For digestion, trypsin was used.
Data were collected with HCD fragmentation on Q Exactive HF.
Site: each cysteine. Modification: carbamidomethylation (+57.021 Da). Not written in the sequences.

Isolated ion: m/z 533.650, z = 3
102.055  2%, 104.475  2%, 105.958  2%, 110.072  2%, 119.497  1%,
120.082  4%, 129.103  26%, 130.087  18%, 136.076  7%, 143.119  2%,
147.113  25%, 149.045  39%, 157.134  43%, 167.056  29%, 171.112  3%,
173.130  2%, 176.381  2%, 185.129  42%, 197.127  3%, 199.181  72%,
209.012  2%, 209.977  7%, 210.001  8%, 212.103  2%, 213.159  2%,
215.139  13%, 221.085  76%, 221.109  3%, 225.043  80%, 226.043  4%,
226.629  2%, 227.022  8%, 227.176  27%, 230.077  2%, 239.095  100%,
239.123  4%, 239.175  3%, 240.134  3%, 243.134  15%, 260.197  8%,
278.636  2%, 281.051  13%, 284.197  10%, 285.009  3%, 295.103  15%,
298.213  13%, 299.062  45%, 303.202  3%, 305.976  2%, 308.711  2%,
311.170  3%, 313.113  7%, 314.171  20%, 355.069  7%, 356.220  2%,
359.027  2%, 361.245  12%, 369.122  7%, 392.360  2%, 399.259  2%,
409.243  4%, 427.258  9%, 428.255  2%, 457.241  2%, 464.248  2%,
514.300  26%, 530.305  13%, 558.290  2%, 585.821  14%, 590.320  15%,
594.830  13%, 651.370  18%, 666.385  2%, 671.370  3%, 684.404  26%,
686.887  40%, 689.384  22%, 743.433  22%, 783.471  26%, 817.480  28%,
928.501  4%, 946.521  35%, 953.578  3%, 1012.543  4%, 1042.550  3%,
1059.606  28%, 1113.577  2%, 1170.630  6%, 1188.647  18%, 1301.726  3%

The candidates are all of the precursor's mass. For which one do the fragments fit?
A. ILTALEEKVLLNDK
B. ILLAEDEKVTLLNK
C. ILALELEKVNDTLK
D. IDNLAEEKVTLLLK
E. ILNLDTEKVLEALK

C, sequence ILALELEKVNDTLK. Matching b and y ions: 5 for A, 8 for B, 18 for C, 6 for D and 5 for E.

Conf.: high, 99%
Peak assignments: E immonium at 102.06; y1-H2O at 129.10; y1-NH3 at 130.09; y1 at 147.11; a2 at 199.18; b2 at 227.18; y2 at 260.20; b3 at 298.21; int ALE at 314.17; int LEL at 356.22; y3 at 361.25; y7^2+ at 409.24; int LALE at 427.26; int KVND at 457.24; y9^2+ at 530.31; y10-H2O^2+ at 585.82; y5 at 590.32; y10^2+ at 594.83; y11^2+ at 651.37; y6-H2O at 671.37; y12^2+ at 686.89; y6 at 689.38; y13^2+ at 743.43; y7 at 817.48; y8 at 946.52; y9 at 1059.61; y10-H2O at 1170.63; y10 at 1188.65; y11 at 1301.73
Likely interfering peptide: LGIVGLPNVGK (2+, m/z 533.83): b2 at 171.11; b3 at 284.20; y3 at 303.20; y5 at 514.30; y7 at 684.40; y8 at 783.47; y10 at 953.58